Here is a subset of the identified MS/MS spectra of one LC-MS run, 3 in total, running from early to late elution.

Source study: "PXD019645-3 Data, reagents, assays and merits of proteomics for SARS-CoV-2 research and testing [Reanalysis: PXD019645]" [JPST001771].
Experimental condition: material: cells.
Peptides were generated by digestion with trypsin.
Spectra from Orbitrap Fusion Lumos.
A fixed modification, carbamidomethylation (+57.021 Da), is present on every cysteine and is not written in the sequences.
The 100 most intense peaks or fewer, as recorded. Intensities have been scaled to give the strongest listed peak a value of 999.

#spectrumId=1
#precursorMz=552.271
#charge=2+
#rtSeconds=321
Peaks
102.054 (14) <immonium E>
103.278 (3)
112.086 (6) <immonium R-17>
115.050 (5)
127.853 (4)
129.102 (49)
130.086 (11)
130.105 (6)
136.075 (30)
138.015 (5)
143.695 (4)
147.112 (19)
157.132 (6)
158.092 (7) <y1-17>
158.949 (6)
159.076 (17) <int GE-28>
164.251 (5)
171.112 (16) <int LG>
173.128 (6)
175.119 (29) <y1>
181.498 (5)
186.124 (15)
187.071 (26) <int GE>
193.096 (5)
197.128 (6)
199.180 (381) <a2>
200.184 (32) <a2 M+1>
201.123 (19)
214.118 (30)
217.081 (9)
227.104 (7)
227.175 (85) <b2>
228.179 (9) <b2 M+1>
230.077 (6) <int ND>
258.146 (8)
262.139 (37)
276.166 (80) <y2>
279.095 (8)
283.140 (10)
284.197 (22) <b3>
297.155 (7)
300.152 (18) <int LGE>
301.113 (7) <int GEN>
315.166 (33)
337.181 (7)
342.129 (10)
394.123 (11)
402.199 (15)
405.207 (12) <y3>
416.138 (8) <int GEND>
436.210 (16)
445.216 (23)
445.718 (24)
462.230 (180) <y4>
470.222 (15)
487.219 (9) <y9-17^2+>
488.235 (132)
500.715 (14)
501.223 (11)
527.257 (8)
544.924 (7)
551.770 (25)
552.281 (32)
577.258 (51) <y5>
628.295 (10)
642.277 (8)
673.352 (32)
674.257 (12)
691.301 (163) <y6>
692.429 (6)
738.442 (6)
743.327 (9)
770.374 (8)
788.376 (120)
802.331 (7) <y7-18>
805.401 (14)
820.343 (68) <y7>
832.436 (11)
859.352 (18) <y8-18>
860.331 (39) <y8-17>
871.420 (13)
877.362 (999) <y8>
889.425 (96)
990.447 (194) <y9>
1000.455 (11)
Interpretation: LLGENDGETR
Certainty: confident

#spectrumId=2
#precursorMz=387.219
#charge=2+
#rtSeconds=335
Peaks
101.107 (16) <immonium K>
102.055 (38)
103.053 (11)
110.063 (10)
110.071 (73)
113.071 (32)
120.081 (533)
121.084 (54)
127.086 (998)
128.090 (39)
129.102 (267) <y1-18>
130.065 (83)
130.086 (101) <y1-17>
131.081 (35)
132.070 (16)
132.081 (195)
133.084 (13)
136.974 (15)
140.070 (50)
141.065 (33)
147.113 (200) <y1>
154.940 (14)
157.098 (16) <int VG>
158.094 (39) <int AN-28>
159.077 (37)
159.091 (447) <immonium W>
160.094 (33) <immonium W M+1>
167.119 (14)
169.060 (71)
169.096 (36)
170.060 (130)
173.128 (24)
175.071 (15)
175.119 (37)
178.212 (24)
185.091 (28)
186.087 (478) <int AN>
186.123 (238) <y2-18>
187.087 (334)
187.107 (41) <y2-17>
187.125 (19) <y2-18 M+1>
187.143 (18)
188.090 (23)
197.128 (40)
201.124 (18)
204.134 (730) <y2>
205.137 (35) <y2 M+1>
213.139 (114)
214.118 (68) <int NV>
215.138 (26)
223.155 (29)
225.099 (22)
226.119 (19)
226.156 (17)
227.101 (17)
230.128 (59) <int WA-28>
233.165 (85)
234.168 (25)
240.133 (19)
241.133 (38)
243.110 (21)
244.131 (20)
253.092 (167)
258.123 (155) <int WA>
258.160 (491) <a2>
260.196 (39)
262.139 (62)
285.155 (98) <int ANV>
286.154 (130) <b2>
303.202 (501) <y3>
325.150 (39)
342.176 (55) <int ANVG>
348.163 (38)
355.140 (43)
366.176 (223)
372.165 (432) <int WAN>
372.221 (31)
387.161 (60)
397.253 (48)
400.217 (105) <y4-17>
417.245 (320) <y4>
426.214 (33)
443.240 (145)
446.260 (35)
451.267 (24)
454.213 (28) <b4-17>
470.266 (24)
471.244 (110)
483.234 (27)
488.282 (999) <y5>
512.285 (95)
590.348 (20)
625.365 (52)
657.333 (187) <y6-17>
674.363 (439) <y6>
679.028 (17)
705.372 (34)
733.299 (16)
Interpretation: VWANVGK
Certainty: confident

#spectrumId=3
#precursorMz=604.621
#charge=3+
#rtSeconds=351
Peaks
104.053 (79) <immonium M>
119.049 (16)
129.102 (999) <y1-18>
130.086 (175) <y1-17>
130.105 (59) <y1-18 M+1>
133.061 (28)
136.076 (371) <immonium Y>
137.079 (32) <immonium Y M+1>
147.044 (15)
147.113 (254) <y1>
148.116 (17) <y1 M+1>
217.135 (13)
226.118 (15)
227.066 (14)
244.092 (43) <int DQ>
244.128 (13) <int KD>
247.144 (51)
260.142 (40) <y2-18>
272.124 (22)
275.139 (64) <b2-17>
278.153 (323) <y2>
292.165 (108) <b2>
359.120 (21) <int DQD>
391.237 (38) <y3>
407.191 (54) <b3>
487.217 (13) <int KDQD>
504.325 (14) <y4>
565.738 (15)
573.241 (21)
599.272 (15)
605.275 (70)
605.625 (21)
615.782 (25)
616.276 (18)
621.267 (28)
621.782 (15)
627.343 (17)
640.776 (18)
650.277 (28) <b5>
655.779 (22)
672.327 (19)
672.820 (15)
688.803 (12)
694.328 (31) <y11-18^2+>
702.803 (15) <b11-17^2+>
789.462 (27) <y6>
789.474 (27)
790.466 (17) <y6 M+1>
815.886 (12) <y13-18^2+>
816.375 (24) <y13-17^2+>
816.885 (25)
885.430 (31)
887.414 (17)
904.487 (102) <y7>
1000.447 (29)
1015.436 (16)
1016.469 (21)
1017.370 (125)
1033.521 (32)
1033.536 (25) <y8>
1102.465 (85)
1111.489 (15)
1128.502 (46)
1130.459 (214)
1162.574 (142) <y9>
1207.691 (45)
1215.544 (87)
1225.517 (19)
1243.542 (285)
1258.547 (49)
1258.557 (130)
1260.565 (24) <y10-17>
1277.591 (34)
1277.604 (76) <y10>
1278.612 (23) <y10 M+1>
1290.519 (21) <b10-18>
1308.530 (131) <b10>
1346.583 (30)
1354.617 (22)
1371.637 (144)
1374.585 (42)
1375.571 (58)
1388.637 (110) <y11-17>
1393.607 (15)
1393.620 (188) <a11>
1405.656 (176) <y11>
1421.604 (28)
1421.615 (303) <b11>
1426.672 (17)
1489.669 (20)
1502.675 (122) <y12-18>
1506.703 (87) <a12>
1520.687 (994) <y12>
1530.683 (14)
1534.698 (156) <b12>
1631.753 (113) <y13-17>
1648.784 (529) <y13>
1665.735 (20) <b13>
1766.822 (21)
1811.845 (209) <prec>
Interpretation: YKDQDEEDRELIMK
Certainty: confident